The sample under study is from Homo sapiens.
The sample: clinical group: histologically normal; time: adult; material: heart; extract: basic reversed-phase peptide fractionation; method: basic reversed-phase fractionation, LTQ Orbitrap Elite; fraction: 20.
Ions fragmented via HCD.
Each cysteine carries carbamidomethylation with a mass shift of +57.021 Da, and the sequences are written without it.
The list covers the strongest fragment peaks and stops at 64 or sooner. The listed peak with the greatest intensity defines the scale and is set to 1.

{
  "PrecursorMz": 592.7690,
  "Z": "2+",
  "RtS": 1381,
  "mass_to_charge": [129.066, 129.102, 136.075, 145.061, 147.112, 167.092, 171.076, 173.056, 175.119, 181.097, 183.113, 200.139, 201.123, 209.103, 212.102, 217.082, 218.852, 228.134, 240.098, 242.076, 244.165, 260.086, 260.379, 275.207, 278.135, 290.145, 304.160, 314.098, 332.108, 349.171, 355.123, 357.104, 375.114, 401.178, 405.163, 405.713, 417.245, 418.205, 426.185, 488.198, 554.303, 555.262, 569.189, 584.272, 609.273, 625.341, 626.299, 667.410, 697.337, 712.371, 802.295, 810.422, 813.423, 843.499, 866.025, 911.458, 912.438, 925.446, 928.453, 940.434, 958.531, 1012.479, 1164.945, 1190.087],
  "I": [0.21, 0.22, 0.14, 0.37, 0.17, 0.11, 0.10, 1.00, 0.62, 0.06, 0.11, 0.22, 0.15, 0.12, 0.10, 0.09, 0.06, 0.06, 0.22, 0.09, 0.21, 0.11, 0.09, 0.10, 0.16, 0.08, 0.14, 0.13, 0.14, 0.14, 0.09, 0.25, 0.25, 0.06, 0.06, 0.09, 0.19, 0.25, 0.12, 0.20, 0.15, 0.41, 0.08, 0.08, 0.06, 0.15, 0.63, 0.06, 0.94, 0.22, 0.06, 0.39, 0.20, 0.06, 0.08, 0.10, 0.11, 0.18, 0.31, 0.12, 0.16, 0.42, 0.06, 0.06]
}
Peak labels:
mz,ion
145.061,a1
173.056,b1
175.119,y1
209.103,AH internal
242.076,b2-H2O
260.086,b2
290.145,y2
349.171,y6^2
357.104,b3-H2O
375.114,b3
401.178,y3-NH3
405.713,y7^2
418.205,y3
488.198,b4
555.262,y4
609.273,y5-NH3
626.299,y5
697.337,y6
810.422,y7
925.446,y8
1012.479,y9
Sequence: [Carbamyl]-ESDLAAHQDR
Assignment confidence: 0.99
Elemental formula: C46H73N17O20
Calculated monoisotopic mass: 1183.5218 Da